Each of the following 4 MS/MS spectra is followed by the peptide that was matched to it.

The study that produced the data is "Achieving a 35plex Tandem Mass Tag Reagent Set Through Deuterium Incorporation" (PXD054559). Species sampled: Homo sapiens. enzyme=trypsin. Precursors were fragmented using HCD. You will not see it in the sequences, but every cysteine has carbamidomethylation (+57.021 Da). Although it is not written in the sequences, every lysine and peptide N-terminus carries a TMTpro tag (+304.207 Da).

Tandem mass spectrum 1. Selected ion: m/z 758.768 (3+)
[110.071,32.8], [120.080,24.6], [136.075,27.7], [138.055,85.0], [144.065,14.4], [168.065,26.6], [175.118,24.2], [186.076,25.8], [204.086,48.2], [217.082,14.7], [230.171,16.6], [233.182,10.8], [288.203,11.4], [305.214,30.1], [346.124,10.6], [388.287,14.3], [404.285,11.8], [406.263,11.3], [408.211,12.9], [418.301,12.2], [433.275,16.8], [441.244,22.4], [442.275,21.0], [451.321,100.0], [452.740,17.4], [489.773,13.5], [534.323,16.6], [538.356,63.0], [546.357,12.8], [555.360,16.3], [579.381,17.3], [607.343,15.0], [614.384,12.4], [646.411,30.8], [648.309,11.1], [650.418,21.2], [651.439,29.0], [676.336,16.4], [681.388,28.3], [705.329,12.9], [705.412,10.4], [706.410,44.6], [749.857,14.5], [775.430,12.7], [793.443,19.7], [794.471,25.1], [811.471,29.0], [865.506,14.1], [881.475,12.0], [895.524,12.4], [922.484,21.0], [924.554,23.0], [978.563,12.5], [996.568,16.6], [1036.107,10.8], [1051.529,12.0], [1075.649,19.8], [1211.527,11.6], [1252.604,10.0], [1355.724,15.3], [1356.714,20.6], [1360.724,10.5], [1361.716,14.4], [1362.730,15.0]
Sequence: TQFLTTPISQAQK and O-linked sugar of composition HexNAc1 (+203.079 Da), position not fixed by the fragments (very likely)
Peaks accounted for:
* 120.080 = immonium F
* 138.055 = ox HexNAc fragment
* 144.065 = ox HexNAc fragment
* 168.065 = ox HexNAc-2H2O
* 186.076 = ox HexNAc-H2O
* 204.086 = ox HexNAc
* 305.214 = intact tag
* 406.263 = b1+
* 451.321 = y1+
* 534.323 = b2+
* 579.381 = y2+
* 650.418 = y3+
* 681.388 = b3+
* 794.471 = b4+
* 865.506 = y5+
* 895.524 = b5+
* 978.563 = b6-H2O+
* 996.568 = b6+
* 1036.107 = Y0++
* 1075.649 = y7+

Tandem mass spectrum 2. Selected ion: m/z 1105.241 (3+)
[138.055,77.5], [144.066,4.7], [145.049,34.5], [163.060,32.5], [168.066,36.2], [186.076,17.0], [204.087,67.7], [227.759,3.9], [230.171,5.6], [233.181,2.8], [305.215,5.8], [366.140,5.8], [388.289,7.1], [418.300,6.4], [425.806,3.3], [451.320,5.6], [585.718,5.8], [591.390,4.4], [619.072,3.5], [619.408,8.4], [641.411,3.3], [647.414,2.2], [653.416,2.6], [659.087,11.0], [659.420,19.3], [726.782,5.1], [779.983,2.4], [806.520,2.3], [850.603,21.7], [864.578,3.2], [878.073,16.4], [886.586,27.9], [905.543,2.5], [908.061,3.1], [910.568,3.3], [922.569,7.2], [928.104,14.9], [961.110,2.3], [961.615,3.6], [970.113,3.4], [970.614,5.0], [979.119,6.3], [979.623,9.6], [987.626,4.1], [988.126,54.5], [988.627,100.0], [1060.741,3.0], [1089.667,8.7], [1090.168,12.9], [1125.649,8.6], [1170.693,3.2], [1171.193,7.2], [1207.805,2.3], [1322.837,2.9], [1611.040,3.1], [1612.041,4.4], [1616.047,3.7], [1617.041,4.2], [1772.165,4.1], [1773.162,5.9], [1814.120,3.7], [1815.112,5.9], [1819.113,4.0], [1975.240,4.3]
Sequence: LKPLFN[+1540.5285]K selected as M+1 (very likely)
Formula: C124[13C]21H241N15[15N]6O63; Order not shown by the fragments: P3-L4
Peaks accounted for:
* 138.055 = ox HexNAc fragment
* 144.066 = ox HexNAc fragment
* 168.066 = ox HexNAc-2H2O
* 186.076 = ox HexNAc-H2O
* 204.087 = ox HexNAc
* 305.215 = intact tag
* 366.140 = ox HexHexNAc
* 418.300 = b1+
* 425.806 = b2++
* 451.320 = y1+
* 591.390 = Y0+++
* 659.087 = Y1+++
* 659.420 = Y1+++ isotope
* 726.782 = Y2+++
* 850.603 = b2+
* 886.586 = Y0++
* 905.543 = y5-NH3+
* 922.569 = y5+
* 988.126 = Y1++
* 988.627 = Y1++ isotope
* 1060.741 = b4+
* 1089.667 = Y2++
* 1090.168 = Y2++ isotope
* 1170.693 = Y3++
* 1171.193 = Y3++ isotope
* 1207.805 = b5+
* 1772.165 = Y0+
* 1773.162 = Y0+ isotope
* 1975.240 = Y1+

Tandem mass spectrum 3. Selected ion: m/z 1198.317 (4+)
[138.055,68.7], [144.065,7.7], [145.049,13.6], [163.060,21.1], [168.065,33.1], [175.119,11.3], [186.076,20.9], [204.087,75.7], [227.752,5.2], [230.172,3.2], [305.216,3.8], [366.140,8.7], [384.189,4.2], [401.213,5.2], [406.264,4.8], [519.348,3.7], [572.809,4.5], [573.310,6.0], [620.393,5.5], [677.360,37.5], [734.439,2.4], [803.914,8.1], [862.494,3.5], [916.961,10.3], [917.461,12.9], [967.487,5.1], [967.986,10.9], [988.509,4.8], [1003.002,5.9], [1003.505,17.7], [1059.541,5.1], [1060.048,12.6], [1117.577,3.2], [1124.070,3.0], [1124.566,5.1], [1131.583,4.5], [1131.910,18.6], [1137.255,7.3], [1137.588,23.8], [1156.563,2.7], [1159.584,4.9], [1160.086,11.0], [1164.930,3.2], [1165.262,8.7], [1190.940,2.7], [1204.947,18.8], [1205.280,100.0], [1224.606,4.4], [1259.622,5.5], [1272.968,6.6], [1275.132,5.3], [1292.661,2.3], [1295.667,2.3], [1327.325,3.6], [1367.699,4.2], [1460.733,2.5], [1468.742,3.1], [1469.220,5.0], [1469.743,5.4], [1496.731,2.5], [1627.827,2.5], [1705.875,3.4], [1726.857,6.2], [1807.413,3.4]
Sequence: TLTNQTEAELATPEGIYERPVDYLPER plus an N-glycan near 1378 Da; its composition is open, taking the precursor as the M+2 isotope peak (very likely)
Peaks accounted for:
* 138.055 = ox HexNAc fragment
* 144.065 = ox HexNAc fragment
* 168.065 = ox HexNAc-2H2O
* 175.119 = y1+
* 186.076 = ox HexNAc-H2O
* 204.087 = ox HexNAc
* 305.216 = intact tag
* 366.140 = ox HexHexNAc
* 384.189 = y3-NH3+
* 401.213 = y3+
* 406.264 = b1+
* 519.348 = b2+
* 572.809 = y9++
* 573.310 = y9++ isotope
* 620.393 = b3+
* 677.360 = y5+
* 734.439 = b4+
* 803.914 = y13++
* 862.494 = b5+
* 916.961 = y15++
* 917.461 = y15++ isotope
* 967.487 = y16++
* 967.986 = y16++ isotope
* 988.509 = y8+
* 1003.002 = y17++
* 1059.541 = y18++
* 1060.048 = y18++ isotope
* 1124.070 = y19++
* 1124.566 = y19++ isotope
* 1137.255 = Y0+++
* 1137.588 = Y0+++ isotope
* 1159.584 = y20++
* 1160.086 = y20++ isotope
* 1204.947 = Y1+++
* 1292.661 = b9+

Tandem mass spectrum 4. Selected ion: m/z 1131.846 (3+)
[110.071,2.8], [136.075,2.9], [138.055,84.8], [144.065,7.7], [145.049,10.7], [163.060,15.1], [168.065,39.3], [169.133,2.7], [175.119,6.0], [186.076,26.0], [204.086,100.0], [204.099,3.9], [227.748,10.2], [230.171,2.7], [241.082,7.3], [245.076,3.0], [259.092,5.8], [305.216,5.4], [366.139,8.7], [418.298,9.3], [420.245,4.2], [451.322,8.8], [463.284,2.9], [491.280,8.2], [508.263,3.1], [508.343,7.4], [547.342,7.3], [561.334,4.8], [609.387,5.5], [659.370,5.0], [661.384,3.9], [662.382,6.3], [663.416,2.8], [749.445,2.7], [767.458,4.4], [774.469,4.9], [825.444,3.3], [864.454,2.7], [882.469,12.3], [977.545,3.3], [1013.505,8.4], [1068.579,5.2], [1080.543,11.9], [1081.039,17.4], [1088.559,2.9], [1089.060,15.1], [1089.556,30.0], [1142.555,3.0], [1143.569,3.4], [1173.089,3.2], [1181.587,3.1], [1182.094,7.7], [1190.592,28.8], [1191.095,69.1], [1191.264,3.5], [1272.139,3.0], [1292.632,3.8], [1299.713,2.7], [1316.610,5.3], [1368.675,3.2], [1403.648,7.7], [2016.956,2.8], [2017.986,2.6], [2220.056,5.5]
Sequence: LEN[+1216.4229]LSSSEMGYTATLTR (very likely)
Formula: C132[13C]7H230N24[15N]2O68S; Order not shown by the fragments: A13-T16
Peaks accounted for:
* 136.075 = immonium Y
* 138.055 = ox HexNAc fragment
* 144.065 = ox HexNAc fragment
* 168.065 = ox HexNAc-2H2O
* 175.119 = y1+
* 186.076 = ox HexNAc-H2O
* 204.086 = ox HexNAc
* 305.216 = intact tag
* 366.139 = ox HexHexNAc
* 418.298 = b1+
* 547.342 = b2+
* 561.334 = y5+
* 661.384 = b3+
* 662.382 = y6+
* 774.469 = b4+
* 825.444 = y7+
* 864.454 = y8-H2O+
* 882.469 = y8+
* 1013.505 = y9+
* 1089.060 = Y0++
* 1089.556 = Y0++ isotope
* 1142.555 = y10+
* 1190.592 = Y1++
* 1191.095 = Y1++ isotope
* 1316.610 = y12+
* 1403.648 = y13+